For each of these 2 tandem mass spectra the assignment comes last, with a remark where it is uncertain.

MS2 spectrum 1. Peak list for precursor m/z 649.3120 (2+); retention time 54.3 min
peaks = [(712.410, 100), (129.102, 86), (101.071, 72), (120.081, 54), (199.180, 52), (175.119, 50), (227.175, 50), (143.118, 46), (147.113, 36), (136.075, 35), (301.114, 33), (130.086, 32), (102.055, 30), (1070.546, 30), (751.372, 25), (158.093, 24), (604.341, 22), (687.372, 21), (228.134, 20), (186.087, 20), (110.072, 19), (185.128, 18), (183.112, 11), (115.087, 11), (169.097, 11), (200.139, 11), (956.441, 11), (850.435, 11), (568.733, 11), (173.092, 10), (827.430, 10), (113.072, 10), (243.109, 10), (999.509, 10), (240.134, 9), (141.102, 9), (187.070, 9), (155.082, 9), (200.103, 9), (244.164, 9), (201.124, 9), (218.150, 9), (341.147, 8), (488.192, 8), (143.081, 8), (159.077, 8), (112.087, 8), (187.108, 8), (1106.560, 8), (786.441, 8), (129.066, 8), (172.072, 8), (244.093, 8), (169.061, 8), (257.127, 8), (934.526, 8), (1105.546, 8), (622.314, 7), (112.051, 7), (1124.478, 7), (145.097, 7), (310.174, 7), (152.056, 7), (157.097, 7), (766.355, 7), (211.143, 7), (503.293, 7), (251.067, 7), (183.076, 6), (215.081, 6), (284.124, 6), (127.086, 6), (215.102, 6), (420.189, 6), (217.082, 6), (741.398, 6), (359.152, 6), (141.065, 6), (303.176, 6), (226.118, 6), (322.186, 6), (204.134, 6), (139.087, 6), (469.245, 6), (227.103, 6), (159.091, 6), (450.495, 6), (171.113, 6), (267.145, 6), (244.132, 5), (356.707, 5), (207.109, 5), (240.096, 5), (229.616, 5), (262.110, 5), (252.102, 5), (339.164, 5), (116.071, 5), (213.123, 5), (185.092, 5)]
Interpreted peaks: 175.12 y1 +R, 303.18 y2 +Q, 503.29 y4 +SI, 604.34 y5 +T, 751.37 y6 +M[Oxidation], 850.44 y7 +V, 129.07 b1 +[Carbamidomethyl]-A, 186.09 b2 +G, 301.11 b3 +D, 687.37 y6-64, 786.44 y7-64, 101.07 a1, 158.09 a2, 112.09 R-17 immonium, 120.08 F immonium
Likeliest peptide: [Carbamidomethyl]-AGDFVM[Oxidation]TSIQR
Match confidence: likely
Alternatives: -
Precursor neutral mass: 1296.609 Da

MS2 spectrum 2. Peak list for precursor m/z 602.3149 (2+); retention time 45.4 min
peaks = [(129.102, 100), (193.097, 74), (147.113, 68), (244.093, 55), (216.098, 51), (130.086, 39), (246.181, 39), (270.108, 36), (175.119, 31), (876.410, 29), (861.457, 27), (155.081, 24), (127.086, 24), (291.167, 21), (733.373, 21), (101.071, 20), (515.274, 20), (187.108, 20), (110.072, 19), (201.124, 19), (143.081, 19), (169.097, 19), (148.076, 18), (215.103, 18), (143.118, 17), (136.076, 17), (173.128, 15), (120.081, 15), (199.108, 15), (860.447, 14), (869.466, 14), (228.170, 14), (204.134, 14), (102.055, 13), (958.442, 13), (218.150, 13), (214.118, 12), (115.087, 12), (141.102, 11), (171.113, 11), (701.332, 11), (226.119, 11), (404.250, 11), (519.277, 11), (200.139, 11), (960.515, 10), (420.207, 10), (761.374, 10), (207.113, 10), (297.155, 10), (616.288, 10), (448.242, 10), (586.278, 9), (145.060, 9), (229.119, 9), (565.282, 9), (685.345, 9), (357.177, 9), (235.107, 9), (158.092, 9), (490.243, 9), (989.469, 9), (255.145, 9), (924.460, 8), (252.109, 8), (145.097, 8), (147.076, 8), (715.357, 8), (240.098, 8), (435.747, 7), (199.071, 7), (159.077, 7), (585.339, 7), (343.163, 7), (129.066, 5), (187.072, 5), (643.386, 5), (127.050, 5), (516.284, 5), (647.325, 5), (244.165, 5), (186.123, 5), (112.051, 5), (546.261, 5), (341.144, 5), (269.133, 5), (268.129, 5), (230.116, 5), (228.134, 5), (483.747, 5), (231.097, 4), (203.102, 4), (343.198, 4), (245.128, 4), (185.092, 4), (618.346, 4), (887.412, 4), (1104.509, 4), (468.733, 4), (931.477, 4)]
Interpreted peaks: 147.11 y1 +K, 246.18 y2 +V, 448.24 y4 +SD, 519.28 y5 +A, 618.35 y6 +V, 733.37 y7 +D, 861.46 y8 +K, 516.28 y10^2 +AV, 244.09 b2 +[Carbamidomethyl]-DA, 343.16 b3 +V, 586.28 b5 +KD, 685.35 b6 +V, 958.44 b9 +ASD, 129.10 y1-18, 130.09 y1-17, 228.17 y2-18, 343.20 y3-18, 715.36 y7-18, 145.06 a1, 216.10 a2
Likeliest peptide: [Carbamidomethyl]-DAVKDVASDVK
Match confidence: likely
Alternatives: D[Carbamidomethyl]AVKDVASDVK [unlikely]
Precursor neutral mass: 1202.615 Da

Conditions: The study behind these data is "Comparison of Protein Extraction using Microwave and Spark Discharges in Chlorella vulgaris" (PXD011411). Sample: Chlorella vulgaris. Recorded for this sample: material: whole cells; treatment: spark discharge; extract: pellet; time: directly processed. Peptides were produced with trypsin as the protease. Instrument: Q Exactive; fragmentation: HCD.